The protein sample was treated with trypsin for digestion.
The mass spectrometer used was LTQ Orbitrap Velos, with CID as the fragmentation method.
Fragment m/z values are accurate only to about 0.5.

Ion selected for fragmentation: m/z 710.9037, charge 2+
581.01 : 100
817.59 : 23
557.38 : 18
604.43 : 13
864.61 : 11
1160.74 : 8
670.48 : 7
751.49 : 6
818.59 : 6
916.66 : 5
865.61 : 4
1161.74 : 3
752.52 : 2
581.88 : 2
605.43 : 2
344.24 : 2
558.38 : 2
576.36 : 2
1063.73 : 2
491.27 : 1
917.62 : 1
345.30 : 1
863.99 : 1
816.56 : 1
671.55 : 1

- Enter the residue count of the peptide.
  It contains 12 residues.

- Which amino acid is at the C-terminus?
  Arginine, symbol R.

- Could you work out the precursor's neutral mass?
  That works out to 1419.793 Da: (m/z − 1.00728) × 2.

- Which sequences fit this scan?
  FLPFVFLPDGIR
Estimated probability: 0.99

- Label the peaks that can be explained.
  {"y5+": 557.38, "y5+ M+1": 558.38, "y10++": 581.01, "b5+": 604.43, "b5+ M+1": 605.43, "y6+": 670.48, "y6+ M+1": 671.55, "b6+": 751.49, "b6+ M+1": 752.52, "y7+": 817.59, "y7+ M+1": 818.59, "b7+": 864.61, "b7+ M+1": 865.61, "y8+": 916.66, "y8+ M+1": 917.62, "y10+": 1160.74, "y10+ M+1": 1161.74}

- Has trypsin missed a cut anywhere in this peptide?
  There are none.

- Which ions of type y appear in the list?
  y5, y6, y7, y8 and y10.